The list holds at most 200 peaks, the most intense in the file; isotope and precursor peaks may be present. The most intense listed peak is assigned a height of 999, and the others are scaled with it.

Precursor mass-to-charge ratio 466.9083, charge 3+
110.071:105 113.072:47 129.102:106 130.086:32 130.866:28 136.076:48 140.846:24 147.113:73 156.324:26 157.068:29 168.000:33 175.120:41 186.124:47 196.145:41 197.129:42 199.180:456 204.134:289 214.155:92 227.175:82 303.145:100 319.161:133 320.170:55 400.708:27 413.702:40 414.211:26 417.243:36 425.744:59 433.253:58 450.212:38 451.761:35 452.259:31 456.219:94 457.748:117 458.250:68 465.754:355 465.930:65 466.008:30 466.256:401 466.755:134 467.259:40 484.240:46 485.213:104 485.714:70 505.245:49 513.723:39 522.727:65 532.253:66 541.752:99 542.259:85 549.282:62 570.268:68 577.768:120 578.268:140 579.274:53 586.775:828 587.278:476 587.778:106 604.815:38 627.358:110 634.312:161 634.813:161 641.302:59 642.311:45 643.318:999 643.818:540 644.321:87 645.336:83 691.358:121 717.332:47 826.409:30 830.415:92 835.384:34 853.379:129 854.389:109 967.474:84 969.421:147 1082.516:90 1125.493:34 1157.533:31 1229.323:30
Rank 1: ILYRPDGQHDGK (almost certain)
Formula: C61H95N19O19 | Precursor mass error: -1.5 ppm | Share of listed intensity explained: 60% | Protein match: Contactin-1 (Cntn1, P12960)
Matched peaks: 147.113 (y1); 204.134 (y2); 319.161 (y3); 456.219 (y4); 641.302 (y6); 853.379 (y8); 505.245 (y9^2); 586.775 (y10^2); 643.318 (y11^2); 227.175 (b2); 129.102 (y1-H2O); 130.086 (y1-NH3); 186.124 (y2-H2O); 577.768 (y10-H2O^2); 578.268 (y10-NH3^2); 634.312 (y11-H2O^2); 199.180 (a2); 320.170 (int(YR)); 433.253 (int(LYR)); 532.253 (int(YRPD)); 110.071 (H immonium); 136.076 (Y immonium); 587.278 (y10^2 isotope); 587.778 (y10^2 2nd isotope); 634.813 (y11-H2O^2 isotope); 643.818 (y11^2 isotope); 644.321 (y11^2 2nd isotope); 854.389 (y8 isotope)

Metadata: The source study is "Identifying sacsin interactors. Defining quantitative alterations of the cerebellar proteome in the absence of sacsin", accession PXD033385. Organisms in this study: Homo sapiens and Mus musculus. Conditions of this sample: strain: C57BL/6; material: cerebellum; genotype: Sacs knockout; extract: whole tissue lysate (8 M urea); method: Orbitrap Exploris 480. The proteins underwent trypsin digestion. The data were collected using HCD fragmentation.